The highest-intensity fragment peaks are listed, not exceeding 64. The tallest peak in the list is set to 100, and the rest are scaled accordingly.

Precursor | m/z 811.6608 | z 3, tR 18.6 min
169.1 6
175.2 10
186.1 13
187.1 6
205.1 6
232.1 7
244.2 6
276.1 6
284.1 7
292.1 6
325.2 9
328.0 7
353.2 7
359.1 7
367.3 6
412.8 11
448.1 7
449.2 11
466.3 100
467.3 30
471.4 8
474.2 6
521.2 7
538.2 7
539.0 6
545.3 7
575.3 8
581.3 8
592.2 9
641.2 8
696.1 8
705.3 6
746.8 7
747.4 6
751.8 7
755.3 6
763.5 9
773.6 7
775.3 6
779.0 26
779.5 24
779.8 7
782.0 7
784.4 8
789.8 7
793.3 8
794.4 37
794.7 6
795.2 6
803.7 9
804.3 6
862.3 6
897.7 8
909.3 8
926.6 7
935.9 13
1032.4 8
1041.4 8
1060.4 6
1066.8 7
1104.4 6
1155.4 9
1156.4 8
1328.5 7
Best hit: KGS(ph)ATDYQESMDTDKDDPHGR, low or KGSAT(ph)DYQESMDTDKDDPHGR, very low
Same sequence; the site is what is uncertain.
Peak annotations, taking the likeliest candidate:
- y1, 175.2
- y2, 232.1
- y4, 466.3
- y5, 581.3
- y7++, 412.8
- y10, 1155.4
- y13++, 751.8
- y18++, 1041.4
- b2, 186.1
- b9, 1060.4
- y4-NH3, 449.2
- b2-NH3, 169.1
- b7-H3PO4, 705.3
- a3, 325.2
- a7, 775.3
- prec-H3PO4+++, 779.0
- y4 M+1, 467.3
- y10 M+1, 1156.4

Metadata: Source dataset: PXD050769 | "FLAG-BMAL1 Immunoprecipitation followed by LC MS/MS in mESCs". The biological source of the sample is Mus musculus. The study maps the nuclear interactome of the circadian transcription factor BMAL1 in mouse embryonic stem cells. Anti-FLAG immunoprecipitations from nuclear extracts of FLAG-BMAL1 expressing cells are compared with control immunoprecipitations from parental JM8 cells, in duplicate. Recorded for this sample: strain: embryonic stem cells; material: nuclear extract; genotype: FLAG-BMAL1 expressing; treatment: anti-FLAG immunoprecipitation; extract: anti-FLAG pull-down, on-bead tryptic digest. The protease here was trypsin. MS2 spectra: HCD, acquired on LTQ Orbitrap. Fragment m/z values are accurate only to about 0.5.